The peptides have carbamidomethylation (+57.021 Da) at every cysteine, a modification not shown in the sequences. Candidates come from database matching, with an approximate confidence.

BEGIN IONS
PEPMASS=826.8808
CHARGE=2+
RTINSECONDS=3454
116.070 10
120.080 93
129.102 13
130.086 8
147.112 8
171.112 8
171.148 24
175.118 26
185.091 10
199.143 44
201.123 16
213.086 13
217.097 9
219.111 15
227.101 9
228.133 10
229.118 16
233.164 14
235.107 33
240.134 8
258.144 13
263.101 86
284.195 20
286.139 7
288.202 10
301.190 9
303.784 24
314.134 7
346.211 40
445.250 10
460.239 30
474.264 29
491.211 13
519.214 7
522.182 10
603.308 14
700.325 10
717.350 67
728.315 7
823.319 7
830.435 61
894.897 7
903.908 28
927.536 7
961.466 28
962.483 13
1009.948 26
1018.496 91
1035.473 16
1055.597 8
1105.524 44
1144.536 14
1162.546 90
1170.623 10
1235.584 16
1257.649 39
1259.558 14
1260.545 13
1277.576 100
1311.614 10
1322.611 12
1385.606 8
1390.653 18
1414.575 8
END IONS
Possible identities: {"FDIDGSGMINEGELR": "confident, 99%"}
Error: -2.5 ppm | Share of listed intensity explained: 61% | Bonds covered: 12 of 14 | Source protein: Myosin-2 essential light chain-like (LOC116306084, A0A6P8IXX1) | Position in protein: 95-109 | Termini: one end was not made by the enzyme
What each peak is: immonium F 120.080; y1 175.118; int DI-CO 201.123; int IN 228.133; int DI 229.118; a2 235.107; b2 263.101; int IDG 286.139; y2 288.202; y4 474.264; b4 491.211; y5 603.308; y6-NH3 700.325; y6 717.350; b8 823.319; y7 830.435; y8 961.466; y9 1018.496; y10 1105.524; y11-H2O 1144.536; y11 1162.546; y12-H2O 1259.558; y12-NH3 1260.545; y12 1277.576; y13 1390.653

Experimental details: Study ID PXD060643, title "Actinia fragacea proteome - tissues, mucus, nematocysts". Sample source (organism): Actinia fragacea. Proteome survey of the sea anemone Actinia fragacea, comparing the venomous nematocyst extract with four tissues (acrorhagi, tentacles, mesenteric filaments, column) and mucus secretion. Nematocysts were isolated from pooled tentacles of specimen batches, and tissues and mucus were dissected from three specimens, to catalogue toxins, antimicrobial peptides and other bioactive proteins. Sample details: extract: SDT buffer protein extract, trypsin digest. The proteins underwent trypsin digestion. Setup: Q Exactive HF, HCD.